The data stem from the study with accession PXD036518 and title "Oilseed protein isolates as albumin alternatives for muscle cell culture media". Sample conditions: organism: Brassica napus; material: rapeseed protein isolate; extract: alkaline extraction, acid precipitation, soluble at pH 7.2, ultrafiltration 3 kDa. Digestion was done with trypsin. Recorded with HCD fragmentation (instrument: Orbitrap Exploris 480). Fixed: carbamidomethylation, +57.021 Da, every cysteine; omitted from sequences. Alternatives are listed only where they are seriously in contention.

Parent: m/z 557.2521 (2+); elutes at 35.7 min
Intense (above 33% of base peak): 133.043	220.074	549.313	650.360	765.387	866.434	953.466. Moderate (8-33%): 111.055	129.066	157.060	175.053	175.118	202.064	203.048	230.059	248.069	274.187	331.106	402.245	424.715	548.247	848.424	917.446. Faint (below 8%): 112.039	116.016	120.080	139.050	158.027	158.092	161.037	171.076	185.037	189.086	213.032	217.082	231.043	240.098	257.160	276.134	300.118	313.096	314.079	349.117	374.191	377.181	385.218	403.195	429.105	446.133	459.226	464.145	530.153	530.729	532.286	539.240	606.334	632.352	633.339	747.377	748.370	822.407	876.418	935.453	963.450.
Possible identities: {"CSTDTFQVR": "near certain"}
PTMs: only the fixed ones
Calculated mass: 1112.4921 Da
Observed mass: 1112.490 Da
Residues whose order the peaks leave open: none
Ions assigned: {"imm. F": 120.080, "a1": 133.043, "y1-17": 158.092, "int ST-18": 171.076, "y1": 175.118, "int ST": 189.086, "int TD": 217.082, "a2": 220.074, "b2-18": 230.059, "b2": 248.069, "y2-17": 257.160, "y2": 274.187, "int FQ": 276.134, "b3-18": 331.106, "b3": 349.117, "y6-18(2+)": 374.191, "int TFQ": 377.181, "y3-17": 385.218, "y3": 402.245, "y7-18(2+)": 424.715, "b4-18": 446.133, "b4": 464.145, "y4-17": 532.286, "prec-18(2+)": 548.247, "y4": 549.313, "y5-18": 632.352, "y5-17": 633.339, "y5": 650.360, "y6-18": 747.377, "y6": 765.387, "y7-18": 848.424, "y7": 866.434, "y8-18": 935.453, "y8": 953.466}